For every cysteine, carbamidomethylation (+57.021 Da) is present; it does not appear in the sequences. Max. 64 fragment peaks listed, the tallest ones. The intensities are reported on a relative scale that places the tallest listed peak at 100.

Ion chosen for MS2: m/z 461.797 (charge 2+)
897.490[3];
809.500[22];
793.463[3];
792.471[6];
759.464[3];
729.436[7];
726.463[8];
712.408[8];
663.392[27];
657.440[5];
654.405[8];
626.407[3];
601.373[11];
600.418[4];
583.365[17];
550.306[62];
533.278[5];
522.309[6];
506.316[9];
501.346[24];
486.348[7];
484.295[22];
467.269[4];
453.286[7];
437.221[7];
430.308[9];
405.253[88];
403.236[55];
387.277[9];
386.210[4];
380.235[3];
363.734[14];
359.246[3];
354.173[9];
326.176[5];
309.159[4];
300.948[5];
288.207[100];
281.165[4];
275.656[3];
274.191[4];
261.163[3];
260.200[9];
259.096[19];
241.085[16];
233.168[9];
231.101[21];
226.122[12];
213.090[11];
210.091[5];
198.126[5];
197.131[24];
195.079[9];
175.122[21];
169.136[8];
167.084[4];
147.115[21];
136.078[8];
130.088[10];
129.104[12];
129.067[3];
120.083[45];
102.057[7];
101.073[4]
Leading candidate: IGELHILK (confidence 0.80)
Neutral mass: 921.579 Da
Matched peaks: 147.115 -> y1; 260.200 -> y2; 809.500 -> y7; 405.253 -> y7(2+); 550.306 -> b5; 275.656 -> b5(2+); 663.392 -> b6; 129.104 -> y1-H2O; 130.088 -> y1-NH3; 792.471 -> y7-NH3; 522.309 -> a5; 453.286 -> p-NH3(2+); 437.221 -> internal GELH; 102.057 -> E immonium

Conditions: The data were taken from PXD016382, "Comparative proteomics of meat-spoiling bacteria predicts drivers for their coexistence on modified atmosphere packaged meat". Sample conditions: material: bacterial cells; medium: meat simulation medium; time: exponential growth phase. Peptides were generated by digestion with trypsin. MS/MS on Q Exactive HF-X, fragmentation by HCD.